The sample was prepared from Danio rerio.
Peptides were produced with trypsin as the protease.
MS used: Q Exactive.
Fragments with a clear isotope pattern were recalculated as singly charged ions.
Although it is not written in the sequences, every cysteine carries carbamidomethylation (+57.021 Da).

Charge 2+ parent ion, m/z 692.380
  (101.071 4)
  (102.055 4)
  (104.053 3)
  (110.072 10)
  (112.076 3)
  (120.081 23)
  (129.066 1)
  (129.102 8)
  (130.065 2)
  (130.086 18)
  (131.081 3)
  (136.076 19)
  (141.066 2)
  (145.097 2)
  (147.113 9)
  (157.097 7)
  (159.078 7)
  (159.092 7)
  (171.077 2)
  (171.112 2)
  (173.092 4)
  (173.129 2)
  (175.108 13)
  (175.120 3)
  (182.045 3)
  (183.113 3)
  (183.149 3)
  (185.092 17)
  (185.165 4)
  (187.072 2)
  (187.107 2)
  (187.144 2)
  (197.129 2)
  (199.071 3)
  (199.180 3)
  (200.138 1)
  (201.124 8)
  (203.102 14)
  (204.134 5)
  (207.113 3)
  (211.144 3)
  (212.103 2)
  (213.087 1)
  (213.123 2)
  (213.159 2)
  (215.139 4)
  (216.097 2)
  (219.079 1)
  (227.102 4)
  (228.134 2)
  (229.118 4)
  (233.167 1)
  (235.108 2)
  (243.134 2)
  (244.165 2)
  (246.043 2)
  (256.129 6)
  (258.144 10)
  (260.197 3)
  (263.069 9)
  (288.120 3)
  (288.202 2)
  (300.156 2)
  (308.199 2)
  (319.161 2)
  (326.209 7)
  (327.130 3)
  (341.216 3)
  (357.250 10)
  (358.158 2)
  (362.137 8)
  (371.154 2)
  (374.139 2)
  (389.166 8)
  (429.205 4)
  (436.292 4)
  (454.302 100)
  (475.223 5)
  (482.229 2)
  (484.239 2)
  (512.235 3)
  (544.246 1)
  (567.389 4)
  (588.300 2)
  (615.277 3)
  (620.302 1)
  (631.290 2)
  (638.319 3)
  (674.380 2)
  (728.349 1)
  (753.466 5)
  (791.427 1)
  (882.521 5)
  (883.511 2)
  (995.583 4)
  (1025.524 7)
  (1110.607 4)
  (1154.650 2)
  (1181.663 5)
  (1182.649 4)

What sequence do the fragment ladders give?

In neutral form, the 2+ precursor at m/z 692.380 has a mass of 1382.745 Da.

y ions: C-terminus first, starting mass water plus a proton (19.018):
y1 147.113: +128.095 = K
y2 260.197: +113.084 = L/I
y3 357.250: +97.053 = P
y4 454.302: +97.052 = P
y5 567.389: +113.087 = L/I
y6 753.466: +186.077 = W
y8 995.583: +242.117 = a gap that may be E + L/I, or N + Q (this step gives no order)
y9 1110.607: +115.024 = D
y10 1181.663: +71.056 = A
The last y ion falls 202.09 short of MH+, which corresponds to a gap that may be A + M, or T + T (this step gives no order)

Series: b; read from: N-terminus; start: a proton (1.007):
b2 203.102: +202.095 = a gap that may be A + M, or T + T (this step gives no order)
b(n) 389.166: +186.064 = a gap that may be W, or A + D, or E + G (this step gives no order)
b(n) 631.290: +242.124 = a gap that may be E + L/I, or K + N (this step gives no order)

These singly charged ions give only part of the sequence: <202.095>AD<242.124>WLPPLK. I and L are not distinguished.

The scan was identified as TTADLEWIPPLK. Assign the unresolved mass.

TT accounts for the 202.095 gap (calc. 202.095).
LE accounts for the 242.124 gap (calc. 242.127).
Whole peptide: calculated 1382.745 Da, measured 1382.745.

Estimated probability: 99%
Identified fragments: 102.055 Imm-E; 129.102 y_1-H2O; 130.086 y_1-NH3; 145.097 int. TA-CO; 147.113 y_1; 159.078 int. AD-CO; 159.092 Imm-W; 173.092 int. TA; 175.108 a_2; 183.149 int. IP-CO; 185.092 b_2-H2O; 187.072 int. AD; 201.124 int. DL-CO; 203.102 b_2; 211.144 int. IP; 215.139 int. LE-CO; 229.118 int. DL; 243.134 int. LE; 256.129 b_3-H2O; 260.197 y_2; 288.120 int. TAD; 300.156 int. ADL; 308.199 int. IPP; 357.250 y_3; 358.158 int. DLE; 371.154 b_4-H2O; 389.166 b_4; 436.292 y_4-H2O; 454.302 y_4; 484.239 b_5-H2O; 567.389 y_5; 631.290 b_6; 753.466 y_6; 995.583 y_8; 1110.607 y_9; 1181.663 y_10